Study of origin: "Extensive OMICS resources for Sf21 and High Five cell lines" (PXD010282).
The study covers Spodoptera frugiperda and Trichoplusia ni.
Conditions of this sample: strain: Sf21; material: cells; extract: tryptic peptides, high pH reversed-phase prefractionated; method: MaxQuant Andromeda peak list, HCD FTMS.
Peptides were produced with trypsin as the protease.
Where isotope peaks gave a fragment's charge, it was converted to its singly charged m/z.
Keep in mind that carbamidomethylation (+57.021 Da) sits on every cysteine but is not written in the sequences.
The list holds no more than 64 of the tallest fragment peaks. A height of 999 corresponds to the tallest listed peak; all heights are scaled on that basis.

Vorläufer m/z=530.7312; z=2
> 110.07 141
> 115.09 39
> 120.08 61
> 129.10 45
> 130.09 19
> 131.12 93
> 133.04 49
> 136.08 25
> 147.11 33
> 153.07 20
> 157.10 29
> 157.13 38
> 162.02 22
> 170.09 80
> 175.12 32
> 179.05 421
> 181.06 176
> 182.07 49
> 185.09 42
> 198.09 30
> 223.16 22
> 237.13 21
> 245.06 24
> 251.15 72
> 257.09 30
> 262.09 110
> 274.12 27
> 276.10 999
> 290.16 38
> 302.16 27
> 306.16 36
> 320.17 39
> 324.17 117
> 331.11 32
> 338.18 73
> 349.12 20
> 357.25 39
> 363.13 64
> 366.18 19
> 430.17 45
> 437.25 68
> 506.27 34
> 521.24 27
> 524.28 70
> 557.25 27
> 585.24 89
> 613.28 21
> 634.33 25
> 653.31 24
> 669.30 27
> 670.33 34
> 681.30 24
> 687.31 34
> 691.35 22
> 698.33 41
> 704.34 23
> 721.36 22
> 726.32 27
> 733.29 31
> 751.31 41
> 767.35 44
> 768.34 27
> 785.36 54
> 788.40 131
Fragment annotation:
179.05: y1 +C
276.10: y2 +P
363.13: y3 +S
613.28: y5 +HL
262.09: b2 +NM[Oxidation]
349.12: b3 +S
585.24: b5 +VH
698.33: b6 +L
785.36: b7 +S
198.09: b2-64
245.06: b2-17
331.11: b3-18
430.17: b4-18
521.24: b5-64
634.33: b6-64
681.30: b6-17
721.36: b7-64
767.35: b7-18
768.34: b7-17
557.25: a5
157.10: internal SP-28
185.09: internal SP
223.16: internal HL-28
237.13: internal VH
251.15: internal HL
306.16: internal SVH-18
320.17: internal HLS-18
324.17: internal SVH
338.18: internal HLS
437.25: internal SVHL
110.07: imm H
133.04: imm C(cam)
Likeliest peptide: NM[Oxidation]SVHLSPC
Chance of being right: 99%
Elemental formula: C42H69N13O15S2
Calculated monoisotopic mass: 1059.4478 Da
Bond coverage: 7 of 8
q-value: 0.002
Measured neutral mass: 1059.448 Da
Specificity: one end was not made by the enzyme